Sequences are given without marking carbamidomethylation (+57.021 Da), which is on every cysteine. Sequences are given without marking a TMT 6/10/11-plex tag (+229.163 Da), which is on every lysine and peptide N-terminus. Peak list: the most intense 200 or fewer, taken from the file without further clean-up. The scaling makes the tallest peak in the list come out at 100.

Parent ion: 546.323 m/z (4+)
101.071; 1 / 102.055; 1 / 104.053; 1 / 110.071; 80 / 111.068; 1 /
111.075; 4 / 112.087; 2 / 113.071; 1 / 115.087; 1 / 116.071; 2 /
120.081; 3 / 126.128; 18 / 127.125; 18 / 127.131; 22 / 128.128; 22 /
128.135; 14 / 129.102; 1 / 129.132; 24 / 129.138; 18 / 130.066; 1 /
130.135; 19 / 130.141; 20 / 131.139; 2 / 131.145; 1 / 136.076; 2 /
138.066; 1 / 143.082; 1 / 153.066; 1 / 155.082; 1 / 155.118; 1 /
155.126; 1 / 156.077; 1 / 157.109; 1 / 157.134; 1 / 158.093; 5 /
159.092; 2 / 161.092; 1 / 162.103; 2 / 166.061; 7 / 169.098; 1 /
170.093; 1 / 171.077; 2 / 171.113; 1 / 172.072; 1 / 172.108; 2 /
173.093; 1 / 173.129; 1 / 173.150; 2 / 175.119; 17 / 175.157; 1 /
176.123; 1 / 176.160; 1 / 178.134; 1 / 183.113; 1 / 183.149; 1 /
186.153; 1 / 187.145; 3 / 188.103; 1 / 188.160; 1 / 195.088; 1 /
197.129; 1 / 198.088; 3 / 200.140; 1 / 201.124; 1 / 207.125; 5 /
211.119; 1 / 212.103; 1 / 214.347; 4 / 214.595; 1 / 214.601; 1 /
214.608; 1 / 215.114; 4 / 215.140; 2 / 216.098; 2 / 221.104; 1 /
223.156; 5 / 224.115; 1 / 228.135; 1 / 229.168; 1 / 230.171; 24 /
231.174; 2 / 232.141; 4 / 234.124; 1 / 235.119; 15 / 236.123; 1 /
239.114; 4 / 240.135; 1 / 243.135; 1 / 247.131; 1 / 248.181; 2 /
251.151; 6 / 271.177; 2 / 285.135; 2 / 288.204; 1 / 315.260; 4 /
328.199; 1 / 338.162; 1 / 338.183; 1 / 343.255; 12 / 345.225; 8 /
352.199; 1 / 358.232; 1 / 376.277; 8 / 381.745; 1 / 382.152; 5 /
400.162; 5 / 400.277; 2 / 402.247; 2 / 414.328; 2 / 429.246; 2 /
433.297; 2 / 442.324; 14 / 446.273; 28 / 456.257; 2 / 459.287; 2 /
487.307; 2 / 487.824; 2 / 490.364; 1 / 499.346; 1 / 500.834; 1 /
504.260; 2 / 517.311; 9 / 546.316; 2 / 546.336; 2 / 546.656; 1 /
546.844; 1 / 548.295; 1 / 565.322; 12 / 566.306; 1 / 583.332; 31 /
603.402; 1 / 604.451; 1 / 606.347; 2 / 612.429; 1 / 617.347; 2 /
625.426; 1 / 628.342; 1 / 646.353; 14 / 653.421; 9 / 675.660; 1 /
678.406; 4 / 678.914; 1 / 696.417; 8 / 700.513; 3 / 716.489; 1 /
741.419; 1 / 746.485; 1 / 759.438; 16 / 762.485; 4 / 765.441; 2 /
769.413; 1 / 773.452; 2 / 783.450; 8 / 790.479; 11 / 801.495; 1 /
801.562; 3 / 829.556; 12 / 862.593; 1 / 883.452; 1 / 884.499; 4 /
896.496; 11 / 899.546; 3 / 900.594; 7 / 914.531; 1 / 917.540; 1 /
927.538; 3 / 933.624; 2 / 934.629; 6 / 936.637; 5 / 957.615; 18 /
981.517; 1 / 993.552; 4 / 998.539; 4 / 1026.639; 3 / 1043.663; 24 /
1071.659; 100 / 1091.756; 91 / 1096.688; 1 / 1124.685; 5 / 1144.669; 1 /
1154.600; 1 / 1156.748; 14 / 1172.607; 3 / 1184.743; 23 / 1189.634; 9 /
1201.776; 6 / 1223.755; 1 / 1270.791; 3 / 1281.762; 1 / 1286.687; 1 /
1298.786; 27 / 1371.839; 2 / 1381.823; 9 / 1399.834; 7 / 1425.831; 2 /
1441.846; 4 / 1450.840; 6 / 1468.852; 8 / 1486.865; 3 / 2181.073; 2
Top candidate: LKEAGNINTSLHTLGR (99%)
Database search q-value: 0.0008; Protein: Kinesin-like protein KIF20A (KIF20A, O95235); Measured neutral mass: 2181.263 Da
Ion assignments: 175.119 (y1), 232.141 (y2), 345.225 (y3), 446.273 (y4), 583.332 (y5), 696.417 (y6), 783.450 (y7), 884.499 (y8), 998.539 (y9), 343.255 (b1), 700.513 (b2), 829.556 (b3), 900.594 (b4), 957.615 (b5), 1071.659 (b6), 1184.743 (b7), 1298.786 (b8), 1399.834 (b9), 1486.865 (b10), 157.109 (y1-H2O), 158.093 (y1-NH3), 215.114 (y2-NH3), 328.199 (y3-NH3), 429.246 (y4-NH3), 565.322 (y5-H2O), 566.306 (y5-NH3), 678.406 (y6-H2O), 765.441 (y7-H2O), 981.517 (y9-NH3), 1281.762 (b8-NH3), 1381.823 (b9-H2O), 1468.852 (b10-H2O), 315.260 (a1), 801.562 (a3), 1043.663 (a6), 1156.748 (a7), 1270.791 (a8), 1371.839 (a9), 171.113 (int LG), 172.072 (int GN), 173.129 (int SL-CO), 183.113 (int SL-H2O), 187.145 (int TL-CO), 188.103 (int NT-CO), 197.129 (int TL-H2O), 198.088 (int NT-H2O), 200.140 (int NI-CO), 201.124 (int SL), 211.119 (int HT-CO), 215.140 (int TL), 216.098 (int NT), 221.104 (int HT-H2O), 223.156 (int LH-CO), 228.135 (int NI), 239.114 (int HT), 251.151 (int LH), 338.183 (int SLH), 352.199 (int LHT), 487.307 (int KE), 102.055 (imm. E), 110.071 (imm. H), 112.087 (imm. R-NH3), 230.171 (cleaved tag), 126.128 (reporter), 127.125 (reporter), 127.131 (reporter), 128.128 (reporter), 128.135 (reporter), 129.132 (reporter), 129.138 (reporter), 130.135 (reporter), 130.141 (reporter), 131.139 (reporter), 131.145 (reporter), 111.075 (imm. H iso1), 176.123 (y1 iso1), 231.174 (cleaved tag iso1)

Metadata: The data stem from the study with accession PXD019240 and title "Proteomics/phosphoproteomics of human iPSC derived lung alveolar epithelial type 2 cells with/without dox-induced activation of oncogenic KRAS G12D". In terms of species, the sample is from Homo sapiens. Sample conditions: strain: iPSC line with NKX2-1 GFP and SFTPC tdTomato reporters; material: iPSC-derived alveolar epithelial type 2 cells; genotype: doxycycline-inducible KRAS G12D in AAVS1; extract: whole proteome; tmt mix: doxycycline vs vehicle. Cleavage enzyme: trypsin. Spectrometer: Q Exactive HF-X. Charge deconvolution was applied to those fragments whose charge was readable.